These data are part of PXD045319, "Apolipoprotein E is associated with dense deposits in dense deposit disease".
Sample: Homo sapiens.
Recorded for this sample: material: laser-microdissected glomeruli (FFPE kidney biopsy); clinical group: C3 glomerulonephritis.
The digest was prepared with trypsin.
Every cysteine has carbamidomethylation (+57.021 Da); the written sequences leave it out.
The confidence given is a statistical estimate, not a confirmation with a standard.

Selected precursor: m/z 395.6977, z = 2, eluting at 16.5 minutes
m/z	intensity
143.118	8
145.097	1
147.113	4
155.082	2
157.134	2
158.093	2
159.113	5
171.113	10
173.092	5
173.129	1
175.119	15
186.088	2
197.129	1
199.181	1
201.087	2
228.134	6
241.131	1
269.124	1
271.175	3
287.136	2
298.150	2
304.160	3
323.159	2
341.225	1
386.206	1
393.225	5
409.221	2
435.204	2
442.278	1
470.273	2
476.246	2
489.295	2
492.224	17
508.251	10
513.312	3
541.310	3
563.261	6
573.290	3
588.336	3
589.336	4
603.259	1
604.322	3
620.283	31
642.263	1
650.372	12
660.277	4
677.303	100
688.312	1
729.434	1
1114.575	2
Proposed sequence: LGGAGMER
P(correct): 0.99
Other possibilities: -
Modified residues: none; Elemental formula: C31H55N11O11S; Mass error: +0.7 ppm; Matched intensity: 69%; Bond coverage: 7 of 7; Taxon: Homo sapiens; Observed mass: 789.381 Da; Stretches of unproven order: none
Labelled peaks: a2 at 143.118 | y1-NH3 at 158.093 | b2 at 171.113 | y1 at 175.119 | internal GGA at 186.088 | b3 at 228.134 | y2-NH3 at 287.136 | y2 at 304.160 | y3 at 435.204 | y4 at 492.224 | y5 at 563.261 | y6-NH3 at 603.259 | y6 at 620.283 | y7-NH3 at 660.277 | y7 at 677.303
Likely interfering peptide: ALREAHDAFR, charge 3, m/z 395.88; its peaks: y3 at 393.225 | b4 at 470.273 | y4 at 508.251 | b5 at 541.310 | y9 at 1114.575